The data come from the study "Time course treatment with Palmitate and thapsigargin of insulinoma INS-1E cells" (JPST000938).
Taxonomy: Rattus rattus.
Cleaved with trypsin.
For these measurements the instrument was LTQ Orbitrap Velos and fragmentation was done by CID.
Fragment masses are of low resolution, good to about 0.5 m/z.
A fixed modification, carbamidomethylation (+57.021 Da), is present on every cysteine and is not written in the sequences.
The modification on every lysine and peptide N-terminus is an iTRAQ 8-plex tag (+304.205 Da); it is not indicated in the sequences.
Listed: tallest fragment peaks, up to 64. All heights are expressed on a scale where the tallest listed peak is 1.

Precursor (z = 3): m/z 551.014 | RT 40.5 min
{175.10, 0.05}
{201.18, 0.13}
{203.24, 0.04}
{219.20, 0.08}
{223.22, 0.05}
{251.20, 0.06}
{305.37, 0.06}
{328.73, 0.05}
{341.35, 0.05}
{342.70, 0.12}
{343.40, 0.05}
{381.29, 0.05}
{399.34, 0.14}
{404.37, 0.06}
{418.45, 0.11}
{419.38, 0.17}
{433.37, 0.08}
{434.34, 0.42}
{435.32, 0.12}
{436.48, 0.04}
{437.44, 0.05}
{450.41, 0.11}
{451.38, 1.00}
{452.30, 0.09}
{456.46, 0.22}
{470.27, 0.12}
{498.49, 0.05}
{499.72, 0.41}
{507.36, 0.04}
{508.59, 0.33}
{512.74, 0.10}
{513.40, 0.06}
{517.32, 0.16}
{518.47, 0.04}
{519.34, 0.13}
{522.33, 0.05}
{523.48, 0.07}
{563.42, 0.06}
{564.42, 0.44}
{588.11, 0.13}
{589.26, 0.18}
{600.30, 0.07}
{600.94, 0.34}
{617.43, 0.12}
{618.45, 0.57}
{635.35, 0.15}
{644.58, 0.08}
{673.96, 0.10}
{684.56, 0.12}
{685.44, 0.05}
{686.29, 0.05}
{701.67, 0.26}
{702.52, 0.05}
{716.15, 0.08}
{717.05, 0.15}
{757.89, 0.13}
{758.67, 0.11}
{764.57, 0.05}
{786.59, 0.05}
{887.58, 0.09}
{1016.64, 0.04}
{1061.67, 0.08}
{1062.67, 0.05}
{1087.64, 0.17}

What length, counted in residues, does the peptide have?
Peptide length = 10 residues.

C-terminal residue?
K, that is, lysine.

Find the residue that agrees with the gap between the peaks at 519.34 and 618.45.
The interval measures 99.11 and matches valine (V), residue mass 99.07.

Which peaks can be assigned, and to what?
* 451.38 = y1 +K
* 564.42 = y2 +I
* 635.35 = y3 +A
* 764.57 = y4 +E
* 517.32 = y7^2 +PAT
* 519.34 = b2 +TL
* 618.45 = b3 +V
* 786.59 = b5 +PA
* 887.58 = b6 +T
* 1016.64 = b7 +E
* 1087.64 = b8 +A
* 600.94 = b9^2 +I
* 434.34 = y1-NH3
* 617.43 = y3-H2O
* 499.72 = b7-H2O^2
* 433.37 = y5^2 or y1-H2O
* 508.59 = b7^2 or y7-H2O^2
* 435.32 = y1-NH3 isotope
* 452.30 = y1 isotope

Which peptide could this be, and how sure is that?
TLVPATEAIK (99%)

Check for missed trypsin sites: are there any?
No site was missed.

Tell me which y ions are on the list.
y1, y2, y3, y4 and y7.